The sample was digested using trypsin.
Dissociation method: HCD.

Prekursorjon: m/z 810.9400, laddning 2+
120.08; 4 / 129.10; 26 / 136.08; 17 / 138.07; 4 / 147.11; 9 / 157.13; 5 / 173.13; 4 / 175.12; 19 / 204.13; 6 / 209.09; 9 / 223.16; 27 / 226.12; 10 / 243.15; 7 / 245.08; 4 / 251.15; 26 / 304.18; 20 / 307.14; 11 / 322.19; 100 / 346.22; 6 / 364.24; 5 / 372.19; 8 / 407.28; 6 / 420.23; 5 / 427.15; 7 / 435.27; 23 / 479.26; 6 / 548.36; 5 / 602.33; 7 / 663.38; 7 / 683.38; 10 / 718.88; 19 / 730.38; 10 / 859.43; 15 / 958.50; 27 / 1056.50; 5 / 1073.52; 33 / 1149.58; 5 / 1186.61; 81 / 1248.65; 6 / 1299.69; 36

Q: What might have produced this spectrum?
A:
1. AIHILDVEQGQLER (prob. 0.99)

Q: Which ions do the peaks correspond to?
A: 157.13 a2; 175.12 y1; 223.16 int(IH-CO); 251.15 int(IH); 304.18 b3-H2O; 322.19 b3; 364.24 int(IHI); 407.28 a4; 435.27 b4; 479.26 int(HILD); 548.36 b5; 602.33 y5; 663.38 b6; 718.88 y12 2+; 730.38 y6; 859.43 y7; 958.50 y8; 1056.50 y9-NH3; 1073.52 y9; 1186.61 y10; 1299.69 y11

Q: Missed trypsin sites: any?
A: There are none.